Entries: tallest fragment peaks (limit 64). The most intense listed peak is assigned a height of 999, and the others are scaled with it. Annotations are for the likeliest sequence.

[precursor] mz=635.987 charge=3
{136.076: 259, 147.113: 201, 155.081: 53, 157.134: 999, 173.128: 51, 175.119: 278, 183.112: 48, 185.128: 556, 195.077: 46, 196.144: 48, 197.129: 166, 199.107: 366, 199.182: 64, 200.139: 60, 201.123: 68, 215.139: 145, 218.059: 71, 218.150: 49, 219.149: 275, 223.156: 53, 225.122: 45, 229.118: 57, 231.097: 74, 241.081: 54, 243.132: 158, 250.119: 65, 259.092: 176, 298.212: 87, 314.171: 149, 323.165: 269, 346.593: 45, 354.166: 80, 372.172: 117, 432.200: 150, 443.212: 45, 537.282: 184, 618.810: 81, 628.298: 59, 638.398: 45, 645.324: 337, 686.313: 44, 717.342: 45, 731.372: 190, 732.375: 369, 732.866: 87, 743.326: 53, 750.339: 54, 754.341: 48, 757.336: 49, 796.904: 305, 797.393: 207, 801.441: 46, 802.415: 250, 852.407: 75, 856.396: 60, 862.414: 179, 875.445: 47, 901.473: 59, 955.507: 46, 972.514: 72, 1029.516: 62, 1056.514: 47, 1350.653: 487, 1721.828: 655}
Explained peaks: 175.12 y1 +R | 432.20 y3 +PC(+57.02) | 645.32 y5 +GR | 323.17 y5++ | 972.51 y8 +VIN(+0.98) | 537.28 y9++ +T | 618.81 y10++ +Y | 1350.65 y11 +N | 732.38 y12++ +L | 796.90 y13++ +E | 1721.83 y14 +E | 185.13 b2 +AL | 314.17 b3 +E | 443.21 b4 +E | 628.30 y5-NH3 | 743.33 y6-NH3 | 372.17 y6-NH3++ | 1056.51 y9-NH3 | 852.41 y14-H2O++ | 157.13 a2 | 173.13 internal TV-CO | 183.11 internal TV-H2O | 201.12 internal TV | 215.14 internal LE-CO | 225.12 internal LE-H2O | 229.12 internal IN(+0.98) | 231.10 internal EE-CO | 241.08 internal EE-H2O | 243.13 internal LE | 259.09 internal EE | 136.08 imm(Y)
Leading candidate: ALEELNYTVIN(+0.98)GRPC(+57.02)R
Confidence: very strong
Chemical formula: C81H132N24O27S | Bonds covered: 10 of 15 | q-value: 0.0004 | Precursor neutral mass: 1904.939 Da | Order not fixed by the main ion series: A1-L2, V9-N11, G12-R13, P14-C15

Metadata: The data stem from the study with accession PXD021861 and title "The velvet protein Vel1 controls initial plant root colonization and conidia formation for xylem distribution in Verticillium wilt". The sample comes from Verticillium dahliae JR2. Sample conditions: strain: JR2; material: mycelium; medium: potato dextrose medium; time: 72 h growth; extract: GFP-Trap affinity pull-down. The peptides come from proteins digested with trypsin. Acquired on Q Exactive HF. Processing: isotope clusters collapsed and converted to charge 1; other peaks left as measured.